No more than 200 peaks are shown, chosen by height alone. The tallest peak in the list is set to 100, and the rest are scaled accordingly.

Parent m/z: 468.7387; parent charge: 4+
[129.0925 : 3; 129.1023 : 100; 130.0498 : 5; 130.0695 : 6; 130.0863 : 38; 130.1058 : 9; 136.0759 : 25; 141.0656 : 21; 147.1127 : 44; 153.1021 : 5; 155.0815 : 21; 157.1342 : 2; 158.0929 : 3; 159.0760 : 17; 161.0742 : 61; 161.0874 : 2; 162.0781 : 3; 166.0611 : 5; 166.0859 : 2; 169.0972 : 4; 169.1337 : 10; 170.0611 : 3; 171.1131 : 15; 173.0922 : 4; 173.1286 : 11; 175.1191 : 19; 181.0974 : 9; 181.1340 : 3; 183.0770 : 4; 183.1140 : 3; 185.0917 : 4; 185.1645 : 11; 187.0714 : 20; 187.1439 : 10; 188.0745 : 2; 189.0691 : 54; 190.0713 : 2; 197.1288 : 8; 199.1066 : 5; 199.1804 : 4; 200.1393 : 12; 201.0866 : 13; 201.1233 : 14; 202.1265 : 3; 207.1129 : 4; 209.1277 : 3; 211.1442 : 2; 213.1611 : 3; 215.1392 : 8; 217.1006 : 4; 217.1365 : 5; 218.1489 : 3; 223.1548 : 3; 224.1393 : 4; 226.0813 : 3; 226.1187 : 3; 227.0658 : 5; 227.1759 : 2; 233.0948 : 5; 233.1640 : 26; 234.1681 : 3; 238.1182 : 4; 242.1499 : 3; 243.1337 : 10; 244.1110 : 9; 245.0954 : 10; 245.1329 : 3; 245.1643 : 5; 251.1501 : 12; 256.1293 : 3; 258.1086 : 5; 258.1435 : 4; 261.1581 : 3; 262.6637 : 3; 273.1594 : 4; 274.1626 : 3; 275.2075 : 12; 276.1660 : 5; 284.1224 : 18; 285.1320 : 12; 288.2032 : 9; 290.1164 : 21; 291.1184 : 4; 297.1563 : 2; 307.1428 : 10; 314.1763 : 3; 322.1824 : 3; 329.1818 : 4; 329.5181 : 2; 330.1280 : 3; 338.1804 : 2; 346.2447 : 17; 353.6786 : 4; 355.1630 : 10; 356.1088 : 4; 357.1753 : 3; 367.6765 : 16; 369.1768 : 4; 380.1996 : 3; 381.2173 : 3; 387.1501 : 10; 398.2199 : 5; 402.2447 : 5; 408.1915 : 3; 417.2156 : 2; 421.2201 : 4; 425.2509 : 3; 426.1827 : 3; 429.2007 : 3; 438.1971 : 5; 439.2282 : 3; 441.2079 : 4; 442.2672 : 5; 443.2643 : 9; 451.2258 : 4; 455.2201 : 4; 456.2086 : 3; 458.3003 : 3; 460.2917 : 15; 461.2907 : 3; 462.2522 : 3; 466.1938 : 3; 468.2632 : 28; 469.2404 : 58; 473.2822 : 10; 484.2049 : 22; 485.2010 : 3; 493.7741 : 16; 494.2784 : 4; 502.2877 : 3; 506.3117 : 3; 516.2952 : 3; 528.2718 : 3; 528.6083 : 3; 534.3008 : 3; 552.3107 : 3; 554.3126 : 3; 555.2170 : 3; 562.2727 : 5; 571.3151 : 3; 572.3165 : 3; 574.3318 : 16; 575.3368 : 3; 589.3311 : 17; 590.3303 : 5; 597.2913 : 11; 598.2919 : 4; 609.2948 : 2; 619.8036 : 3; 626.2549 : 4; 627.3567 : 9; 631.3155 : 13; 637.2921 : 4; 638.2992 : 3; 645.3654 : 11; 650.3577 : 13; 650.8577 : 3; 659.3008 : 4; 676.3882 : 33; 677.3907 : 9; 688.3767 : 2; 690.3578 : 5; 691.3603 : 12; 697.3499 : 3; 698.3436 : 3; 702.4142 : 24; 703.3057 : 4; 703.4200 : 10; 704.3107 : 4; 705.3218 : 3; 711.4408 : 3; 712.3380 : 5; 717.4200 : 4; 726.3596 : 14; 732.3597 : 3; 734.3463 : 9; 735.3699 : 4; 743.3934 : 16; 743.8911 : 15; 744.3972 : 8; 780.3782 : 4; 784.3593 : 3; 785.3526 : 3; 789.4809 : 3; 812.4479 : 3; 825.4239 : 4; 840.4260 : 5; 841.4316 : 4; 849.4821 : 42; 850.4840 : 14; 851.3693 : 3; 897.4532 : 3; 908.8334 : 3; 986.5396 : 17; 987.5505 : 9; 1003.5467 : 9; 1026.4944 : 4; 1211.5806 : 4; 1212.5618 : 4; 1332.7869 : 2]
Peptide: GMTPGEAEIHFLENAKK
Posterior probability: 99%
Chemical formula: C82H130N22O26S
Calculated mass: 1870.9247 Da
Error: +0.5 ppm
Bonds covered: 12 of 16
Source protein: Band 4.1-like protein 1 (Epb41l1, Q9Z2H5)
Protein's organism: Mus musculus
Neutral mass: 1870.926 Da
Stretches of unproven order: G1-M2, G5-E6, A7-I9
Assignments: 129.1023 y_1-H2O, 130.0863 y_1-NH3, 147.1127 y_1, 161.0742 a_2, 162.0781 a_2 isotope, 189.0691 b_2, 190.0713 b_2 isotope, 238.1182 TPG-H2O internal, 256.1293 TPG internal, 258.1086 GEA internal, 275.2075 y_2, 284.1224 PGE internal, 290.1164 b_3, 291.1184 b_3 isotope, 330.1280 EAE internal, 346.2447 y_3, 355.1630 PGEA internal, 357.1753 LEN internal, 387.1501 GEAE internal, 398.2199 IHF internal, 426.1827 b_5-H2O, 443.2643 y_4-NH3, 460.2917 y_4, 461.2907 y_4 isotope, 484.2049 PGEAE internal, 493.7741 y_8++, 494.2784 y_8++ isotope, 555.2170 b_6-H2O, 571.3151 y_5-H2O, 589.3311 y_5, 590.3303 y_5 isotope, 597.2913 PGEAEI internal, 598.2919 PGEAEI internal isotope, 626.2549 b_7-H2O, 650.3577 y_11++, 650.8577 y_11++ isotope, 702.4142 y_6, 703.4200 y_6 isotope, 743.3934 y_13++, 743.8911 y_13++ isotope, 744.3972 y_13++ 2nd isotope, 849.4821 y_7, 850.4840 y_7 isotope, 986.5396 y_8, 987.5505 y_8 isotope

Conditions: The biological source of the sample is Mus musculus. Digestion enzyme: trypsin. Recorded with HCD fragmentation (instrument: Q Exactive Plus).